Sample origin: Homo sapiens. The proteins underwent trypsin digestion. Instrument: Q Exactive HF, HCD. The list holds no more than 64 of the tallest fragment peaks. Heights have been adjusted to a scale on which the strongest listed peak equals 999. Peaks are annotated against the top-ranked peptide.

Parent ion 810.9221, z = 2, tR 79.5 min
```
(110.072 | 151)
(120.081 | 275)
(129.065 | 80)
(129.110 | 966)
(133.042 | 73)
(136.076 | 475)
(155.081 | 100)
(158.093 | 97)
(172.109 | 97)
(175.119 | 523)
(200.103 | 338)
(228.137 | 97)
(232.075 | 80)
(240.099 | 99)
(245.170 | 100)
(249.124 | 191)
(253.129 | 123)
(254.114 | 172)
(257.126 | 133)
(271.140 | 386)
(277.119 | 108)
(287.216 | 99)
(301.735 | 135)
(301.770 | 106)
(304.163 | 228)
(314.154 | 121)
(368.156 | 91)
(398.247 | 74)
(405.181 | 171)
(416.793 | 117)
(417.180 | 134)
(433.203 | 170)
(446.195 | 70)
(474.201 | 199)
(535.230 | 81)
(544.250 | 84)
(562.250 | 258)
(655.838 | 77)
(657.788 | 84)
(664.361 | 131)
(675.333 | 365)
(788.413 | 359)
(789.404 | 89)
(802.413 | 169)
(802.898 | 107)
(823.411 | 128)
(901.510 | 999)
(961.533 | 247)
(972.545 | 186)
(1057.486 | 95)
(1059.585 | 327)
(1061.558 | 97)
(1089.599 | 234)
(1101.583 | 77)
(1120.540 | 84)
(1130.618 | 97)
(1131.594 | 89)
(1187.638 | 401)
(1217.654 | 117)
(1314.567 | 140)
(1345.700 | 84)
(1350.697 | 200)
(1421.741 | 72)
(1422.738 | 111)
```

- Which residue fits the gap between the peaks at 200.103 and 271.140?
  A difference of 71.037 is observed; it matches alanine (A), residue mass 71.037.

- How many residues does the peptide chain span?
  Residue count: 17.

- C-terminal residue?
  R, arginine.

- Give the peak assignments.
  y1 +R = 175.119 | y9 = 901.510 | y10 +A = 972.545 | y11 +S = 1059.585 | y12 +A = 1130.618 | y13 +G = 1187.638 | y14 +Y = 1350.697 | y15 +A = 1421.741 | b2 +QA = 200.103 | b3 +A = 271.140 | y1-NH3 = 158.093 | b3-H2O = 253.129 | b3-NH3 = 254.114 | b4-NH3 = 417.180 | b5-NH3 = 474.201 | b6-H2O = 544.250 | a2 = 172.109 | prec-NH3 2+ = 802.413 | int GA = 129.065 | Y immonium = 136.076 | y15 M+1 = 1422.738

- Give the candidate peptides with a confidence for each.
  * QAAYGASAPSVTSAALR [99%]

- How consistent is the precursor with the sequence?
  m/z calculated: 810.9206. Resulting error: +1.8 ppm.